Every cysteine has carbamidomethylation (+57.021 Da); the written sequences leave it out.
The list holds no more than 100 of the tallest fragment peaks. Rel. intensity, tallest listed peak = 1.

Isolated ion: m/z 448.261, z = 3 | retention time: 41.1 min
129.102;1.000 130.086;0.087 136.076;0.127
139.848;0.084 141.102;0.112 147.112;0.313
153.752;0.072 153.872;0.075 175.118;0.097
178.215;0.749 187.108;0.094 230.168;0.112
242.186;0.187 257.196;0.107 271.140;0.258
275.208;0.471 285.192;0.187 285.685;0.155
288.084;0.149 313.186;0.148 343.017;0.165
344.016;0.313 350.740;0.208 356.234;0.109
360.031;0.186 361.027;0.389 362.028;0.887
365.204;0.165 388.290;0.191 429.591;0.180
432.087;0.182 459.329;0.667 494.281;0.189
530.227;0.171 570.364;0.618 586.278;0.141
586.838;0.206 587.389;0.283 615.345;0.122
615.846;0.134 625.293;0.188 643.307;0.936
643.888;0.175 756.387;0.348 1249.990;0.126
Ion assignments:
147.112,y1 +K
275.208,y2 +K
388.290,y3 +I
459.329,y4 +A
230.168,y4²⁺
587.389,y5 +Q
350.740,y6²⁺ +L
494.281,y9²⁺ +GDD
615.345,y10²⁺ +K(gg)
356.234,b2 +LK(gg)
643.307,b5 +GDD
756.387,b6 +L
129.102,y1-H2O
130.086,y1-NH3
257.196,y2-H2O
570.364,y5-NH3
285.685,y5-NH3²⁺
625.293,b5-H2O
242.186,int IK
288.084,int GDD
313.186,int LQA
615.846,y10²⁺ iso1
Call: LK(gg)GDDLQAIKK
Confidence: near certain, 99%
Modifications: a diglycine remnant of ubiquitin on K2; Theoretical neutral mass: 1341.7616 Da; Explained intensity: 57%; Backbone bonds with an ion: 8 of 10; Observed mass: 1341.761 Da; Residues whose order the peaks leave open: G3-D5

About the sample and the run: This one is from Homo sapiens. Sample conditions: strain: HEK293T; material: cells; extract: K-ε-GG ubiquitin remnant peptide enrichment. The protein sample was treated with trypsin for digestion. The fragmentation method was HCD, and the measurements were made on Orbitrap Fusion Lumos.